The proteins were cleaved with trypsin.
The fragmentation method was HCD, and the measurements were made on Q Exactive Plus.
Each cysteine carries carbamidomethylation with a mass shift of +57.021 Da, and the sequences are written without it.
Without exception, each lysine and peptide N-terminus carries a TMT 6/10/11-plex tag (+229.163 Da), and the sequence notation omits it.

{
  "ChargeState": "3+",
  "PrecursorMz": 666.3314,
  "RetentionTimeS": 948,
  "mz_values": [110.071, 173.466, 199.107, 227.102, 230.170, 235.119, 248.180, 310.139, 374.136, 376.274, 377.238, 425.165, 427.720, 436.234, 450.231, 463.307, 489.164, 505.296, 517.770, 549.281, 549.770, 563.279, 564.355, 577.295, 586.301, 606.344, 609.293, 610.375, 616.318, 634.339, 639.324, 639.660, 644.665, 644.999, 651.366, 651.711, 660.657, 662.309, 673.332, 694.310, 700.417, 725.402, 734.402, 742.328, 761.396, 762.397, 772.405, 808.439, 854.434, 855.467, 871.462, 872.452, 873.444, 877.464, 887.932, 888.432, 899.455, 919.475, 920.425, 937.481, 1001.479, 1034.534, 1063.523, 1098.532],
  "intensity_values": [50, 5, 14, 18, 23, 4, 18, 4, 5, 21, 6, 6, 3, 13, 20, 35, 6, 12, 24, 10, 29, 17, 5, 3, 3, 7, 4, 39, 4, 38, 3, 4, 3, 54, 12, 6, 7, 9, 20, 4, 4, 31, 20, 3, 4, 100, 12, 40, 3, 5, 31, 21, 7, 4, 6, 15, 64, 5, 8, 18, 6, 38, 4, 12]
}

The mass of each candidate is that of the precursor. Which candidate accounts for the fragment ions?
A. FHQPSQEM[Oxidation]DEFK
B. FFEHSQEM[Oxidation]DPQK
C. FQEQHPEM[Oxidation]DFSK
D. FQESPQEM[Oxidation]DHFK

Candidate C. Totals of matched b and y ions: 2 for A, 2 for B, 15 for C and 4 for D.

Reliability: 0.99
Peak identities:
110.071	immonium H
199.107	internal PE-CO
227.102	internal PE
230.170	intact tag
235.119	internal HP
374.136	internal PEM[Oxidation]
376.274	y1
377.238	b1
427.720	y5-H2O++
450.231	b5++
463.307	y2
489.164	internal PEM[Oxidation]D
505.296	b2
517.770	y7-CH4SO++
549.770	y7++
563.279	b7++
606.344	a3
609.293	y8-H2O++
610.375	y3
634.339	b3
644.999	p-CH4SO+++
660.657	p-NH3+++
694.310	b9++
725.402	y4
734.402	a4
762.397	b4
808.439	y5-CH4SO
854.434	y5-H2O
871.462	a5
899.455	b5
937.481	y6-CH4SO
1001.479	y6
1034.534	y7-CH4SO
1098.532	y7